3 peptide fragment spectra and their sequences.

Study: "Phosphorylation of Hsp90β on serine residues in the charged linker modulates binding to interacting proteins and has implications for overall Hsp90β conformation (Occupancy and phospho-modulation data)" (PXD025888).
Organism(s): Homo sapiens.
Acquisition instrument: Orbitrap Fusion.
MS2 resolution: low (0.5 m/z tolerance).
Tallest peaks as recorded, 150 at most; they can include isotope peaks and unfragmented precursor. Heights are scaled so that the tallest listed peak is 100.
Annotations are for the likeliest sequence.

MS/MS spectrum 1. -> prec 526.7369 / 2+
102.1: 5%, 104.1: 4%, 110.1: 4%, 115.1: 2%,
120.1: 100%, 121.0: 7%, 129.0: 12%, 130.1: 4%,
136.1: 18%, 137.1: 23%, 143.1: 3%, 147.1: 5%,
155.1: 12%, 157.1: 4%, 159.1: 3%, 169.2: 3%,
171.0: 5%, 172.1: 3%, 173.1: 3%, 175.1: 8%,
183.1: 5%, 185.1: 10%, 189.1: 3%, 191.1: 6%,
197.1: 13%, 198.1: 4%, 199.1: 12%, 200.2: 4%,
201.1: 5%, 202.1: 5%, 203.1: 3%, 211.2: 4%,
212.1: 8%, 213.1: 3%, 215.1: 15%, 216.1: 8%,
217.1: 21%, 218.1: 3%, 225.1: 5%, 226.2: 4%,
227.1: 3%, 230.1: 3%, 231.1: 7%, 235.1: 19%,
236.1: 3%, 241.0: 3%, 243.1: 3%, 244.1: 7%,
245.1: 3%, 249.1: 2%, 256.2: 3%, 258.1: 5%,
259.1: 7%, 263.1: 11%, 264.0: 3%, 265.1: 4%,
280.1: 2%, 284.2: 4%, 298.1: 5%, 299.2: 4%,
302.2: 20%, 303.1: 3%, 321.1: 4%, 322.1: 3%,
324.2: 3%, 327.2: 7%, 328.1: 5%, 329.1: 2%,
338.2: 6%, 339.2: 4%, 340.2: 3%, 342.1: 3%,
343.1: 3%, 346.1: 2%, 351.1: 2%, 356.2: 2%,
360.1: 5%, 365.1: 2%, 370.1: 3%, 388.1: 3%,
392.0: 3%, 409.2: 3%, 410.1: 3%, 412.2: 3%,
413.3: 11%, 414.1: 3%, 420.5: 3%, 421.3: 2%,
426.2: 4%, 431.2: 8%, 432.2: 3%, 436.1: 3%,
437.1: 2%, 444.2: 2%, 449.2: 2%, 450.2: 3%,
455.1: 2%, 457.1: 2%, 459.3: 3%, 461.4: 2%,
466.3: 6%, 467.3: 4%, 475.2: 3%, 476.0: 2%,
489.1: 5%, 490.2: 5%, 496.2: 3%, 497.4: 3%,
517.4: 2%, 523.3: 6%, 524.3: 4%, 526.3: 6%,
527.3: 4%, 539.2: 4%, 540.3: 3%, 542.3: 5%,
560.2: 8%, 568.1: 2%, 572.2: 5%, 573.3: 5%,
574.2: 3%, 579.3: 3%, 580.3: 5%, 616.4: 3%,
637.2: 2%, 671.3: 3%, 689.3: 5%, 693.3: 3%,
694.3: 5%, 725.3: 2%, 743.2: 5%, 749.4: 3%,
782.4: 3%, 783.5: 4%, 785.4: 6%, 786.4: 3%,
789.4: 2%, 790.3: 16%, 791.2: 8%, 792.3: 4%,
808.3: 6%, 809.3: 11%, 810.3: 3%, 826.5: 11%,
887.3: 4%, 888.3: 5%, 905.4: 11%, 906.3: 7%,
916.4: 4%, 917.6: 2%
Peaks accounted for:
155.1	y1
302.2	y2
431.2	y3
560.2	y4
689.3	y5
790.3	y6
905.4	y7
263.1	b2
137.1	y1-H2O
413.3	y3-H2O
671.3	y5-H2O
346.1	b3-H2O
475.2	b4-H2O
235.1	a2
432.2	y3 isotope
791.2	y6 isotope
906.3	y7 isotope
Assignment: FDTEEEFK[Label:13C(6)15N(2)], probability 99%

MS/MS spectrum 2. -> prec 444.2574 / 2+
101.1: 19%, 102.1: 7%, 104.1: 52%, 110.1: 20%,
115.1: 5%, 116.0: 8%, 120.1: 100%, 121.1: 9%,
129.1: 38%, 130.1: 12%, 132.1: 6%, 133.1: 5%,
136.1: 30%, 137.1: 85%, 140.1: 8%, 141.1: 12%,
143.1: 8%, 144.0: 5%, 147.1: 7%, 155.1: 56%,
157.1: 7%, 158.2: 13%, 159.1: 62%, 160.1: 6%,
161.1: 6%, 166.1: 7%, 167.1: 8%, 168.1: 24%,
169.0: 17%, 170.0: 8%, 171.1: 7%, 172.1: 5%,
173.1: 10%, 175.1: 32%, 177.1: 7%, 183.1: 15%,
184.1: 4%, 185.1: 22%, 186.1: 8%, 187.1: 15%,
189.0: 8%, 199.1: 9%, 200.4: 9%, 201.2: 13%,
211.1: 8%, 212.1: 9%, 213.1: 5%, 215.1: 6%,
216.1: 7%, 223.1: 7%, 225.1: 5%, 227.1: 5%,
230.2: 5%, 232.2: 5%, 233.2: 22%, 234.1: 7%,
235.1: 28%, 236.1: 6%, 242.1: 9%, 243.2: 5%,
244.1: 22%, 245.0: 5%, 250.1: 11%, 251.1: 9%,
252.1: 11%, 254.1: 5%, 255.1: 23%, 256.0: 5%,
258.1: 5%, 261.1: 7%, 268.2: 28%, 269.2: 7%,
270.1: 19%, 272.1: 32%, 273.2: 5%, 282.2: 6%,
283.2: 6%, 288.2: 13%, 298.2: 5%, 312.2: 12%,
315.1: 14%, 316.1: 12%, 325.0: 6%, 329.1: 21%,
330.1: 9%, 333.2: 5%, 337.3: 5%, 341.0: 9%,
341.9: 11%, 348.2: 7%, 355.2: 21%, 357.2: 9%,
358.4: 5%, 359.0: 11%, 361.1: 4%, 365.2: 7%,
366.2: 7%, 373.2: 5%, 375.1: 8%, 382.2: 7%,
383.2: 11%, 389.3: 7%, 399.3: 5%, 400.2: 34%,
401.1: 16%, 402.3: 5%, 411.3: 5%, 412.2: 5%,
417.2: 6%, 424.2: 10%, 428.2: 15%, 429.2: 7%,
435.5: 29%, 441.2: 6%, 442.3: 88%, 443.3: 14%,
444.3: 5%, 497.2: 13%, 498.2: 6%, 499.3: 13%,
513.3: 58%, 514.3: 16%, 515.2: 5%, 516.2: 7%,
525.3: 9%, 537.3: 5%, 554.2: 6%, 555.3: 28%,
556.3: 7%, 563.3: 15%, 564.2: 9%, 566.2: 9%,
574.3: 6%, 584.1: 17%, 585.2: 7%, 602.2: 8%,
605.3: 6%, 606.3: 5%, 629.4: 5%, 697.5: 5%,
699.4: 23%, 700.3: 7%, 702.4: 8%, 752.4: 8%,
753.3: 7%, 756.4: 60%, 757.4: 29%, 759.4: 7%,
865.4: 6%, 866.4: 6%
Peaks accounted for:
155.1	y1
268.2	y2
355.2	y3
555.3	y5
702.4	y6
759.4	y7
333.2	b3
137.1	y1-H2O
250.1	y2-H2O
424.2	y4-H2O
168.1	b2-H2O
315.1	b3-H2O
428.2	b4-H2O
516.2	b5-NH3
602.2	b6-H2O
101.1	a1
435.5	p-H2O^2+
120.1	imm F
556.3	y5 isotope
Assignment: QGFISSLK[Label:13C(6)15N(2)], probability 99%

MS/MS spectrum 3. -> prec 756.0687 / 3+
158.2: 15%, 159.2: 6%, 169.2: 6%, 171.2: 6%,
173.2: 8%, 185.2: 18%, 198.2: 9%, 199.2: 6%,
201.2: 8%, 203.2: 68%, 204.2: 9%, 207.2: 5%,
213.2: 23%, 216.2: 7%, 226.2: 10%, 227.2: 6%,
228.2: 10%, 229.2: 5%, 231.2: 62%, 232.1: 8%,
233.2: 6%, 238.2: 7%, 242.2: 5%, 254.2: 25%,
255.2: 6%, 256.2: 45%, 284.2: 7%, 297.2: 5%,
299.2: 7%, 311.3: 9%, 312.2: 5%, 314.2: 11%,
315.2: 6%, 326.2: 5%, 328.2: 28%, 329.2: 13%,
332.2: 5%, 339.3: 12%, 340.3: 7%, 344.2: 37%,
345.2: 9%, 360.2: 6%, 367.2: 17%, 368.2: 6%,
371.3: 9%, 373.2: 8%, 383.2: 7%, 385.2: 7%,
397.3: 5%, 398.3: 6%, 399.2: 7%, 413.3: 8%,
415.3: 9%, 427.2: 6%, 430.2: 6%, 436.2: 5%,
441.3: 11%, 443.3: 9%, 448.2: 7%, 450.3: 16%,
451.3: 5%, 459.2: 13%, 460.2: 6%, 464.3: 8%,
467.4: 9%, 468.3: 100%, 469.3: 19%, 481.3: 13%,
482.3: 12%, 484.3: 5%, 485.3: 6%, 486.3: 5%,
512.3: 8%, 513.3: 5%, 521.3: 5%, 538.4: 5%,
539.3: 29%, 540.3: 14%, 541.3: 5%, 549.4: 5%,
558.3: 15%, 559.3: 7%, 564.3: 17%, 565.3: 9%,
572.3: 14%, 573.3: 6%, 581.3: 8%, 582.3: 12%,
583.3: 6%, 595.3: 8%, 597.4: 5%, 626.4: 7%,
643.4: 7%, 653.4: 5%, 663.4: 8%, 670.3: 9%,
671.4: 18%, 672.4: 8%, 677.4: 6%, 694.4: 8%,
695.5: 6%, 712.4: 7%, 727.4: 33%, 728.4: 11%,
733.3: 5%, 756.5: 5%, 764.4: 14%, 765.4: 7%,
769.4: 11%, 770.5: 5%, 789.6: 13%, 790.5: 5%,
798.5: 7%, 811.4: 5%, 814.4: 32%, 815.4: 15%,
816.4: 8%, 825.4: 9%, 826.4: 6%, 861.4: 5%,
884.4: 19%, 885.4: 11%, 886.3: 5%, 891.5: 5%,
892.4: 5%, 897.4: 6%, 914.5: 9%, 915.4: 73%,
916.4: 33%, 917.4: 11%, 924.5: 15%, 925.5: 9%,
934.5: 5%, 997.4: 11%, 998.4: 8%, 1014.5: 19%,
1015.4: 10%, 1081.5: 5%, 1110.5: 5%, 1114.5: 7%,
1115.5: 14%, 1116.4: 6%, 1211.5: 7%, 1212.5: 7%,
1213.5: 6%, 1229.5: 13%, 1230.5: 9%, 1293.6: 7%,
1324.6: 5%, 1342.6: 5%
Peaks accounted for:
256.2	y2
371.3	y3
468.3	y4
539.3	y5
670.3	y6
727.4	y7
814.4	y8
915.4	y9
1014.5	y10
1115.5	y11
1229.5	y12
798.5	y16^2+
231.2	b2
344.2	b3
443.3	b4
671.4	b6
825.4	b8
924.5	b9
450.3	y4-H2O
521.3	y5-H2O
897.4	y9-H2O
326.2	b3-H2O
203.2	a2
415.3	a4
558.3	b5 or y11^2+
469.3	y4 isotope
540.3	y5 isotope
672.4	b6 isotope
728.4	y7 isotope
815.4	y8 isotope
826.4	b8 isotope
916.4	y9 isotope
925.5	b9 isotope
1015.4	y10 isotope
1116.4	y11 isotope
1230.5	y12 isotope
Assignment: MVLVDLPGVINTVTSGMAPDTK[Label:13C(6)15N(2)], probability 99%